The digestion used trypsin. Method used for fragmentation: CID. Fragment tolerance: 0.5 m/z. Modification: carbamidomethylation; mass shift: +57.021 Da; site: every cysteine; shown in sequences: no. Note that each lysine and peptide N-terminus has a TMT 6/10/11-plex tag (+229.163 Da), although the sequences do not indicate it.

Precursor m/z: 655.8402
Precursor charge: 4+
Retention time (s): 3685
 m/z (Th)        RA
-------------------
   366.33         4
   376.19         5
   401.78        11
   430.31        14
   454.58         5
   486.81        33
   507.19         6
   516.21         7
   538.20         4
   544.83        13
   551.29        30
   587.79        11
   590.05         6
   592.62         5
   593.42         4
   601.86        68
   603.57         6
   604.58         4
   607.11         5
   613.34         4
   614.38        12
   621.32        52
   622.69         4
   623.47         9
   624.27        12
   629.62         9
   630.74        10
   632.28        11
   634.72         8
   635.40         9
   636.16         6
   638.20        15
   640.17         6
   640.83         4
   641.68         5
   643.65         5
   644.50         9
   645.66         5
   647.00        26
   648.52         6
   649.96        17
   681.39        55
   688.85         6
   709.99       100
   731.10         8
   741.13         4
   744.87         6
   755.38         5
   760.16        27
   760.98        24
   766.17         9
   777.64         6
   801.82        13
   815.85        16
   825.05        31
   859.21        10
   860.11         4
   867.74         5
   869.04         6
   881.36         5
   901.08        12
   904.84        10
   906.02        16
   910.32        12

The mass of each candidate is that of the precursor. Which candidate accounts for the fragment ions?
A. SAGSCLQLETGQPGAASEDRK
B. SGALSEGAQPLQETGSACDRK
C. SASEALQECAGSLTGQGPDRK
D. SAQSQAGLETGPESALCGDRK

Answer D: SAQSQAGLETGPESALCGDRK. Series b and y, matched ions: 6 for A, 4 for B, 7 for C and 18 for D.

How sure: 99%
Annotation:
376.19: y1
486.81: b8++
516.21: b3
601.86: b10++
621.32: b11-H2O++
630.74: b11++ or y16+++
681.39: y10++
709.99: y11++
825.05: y13++
910.32: y15++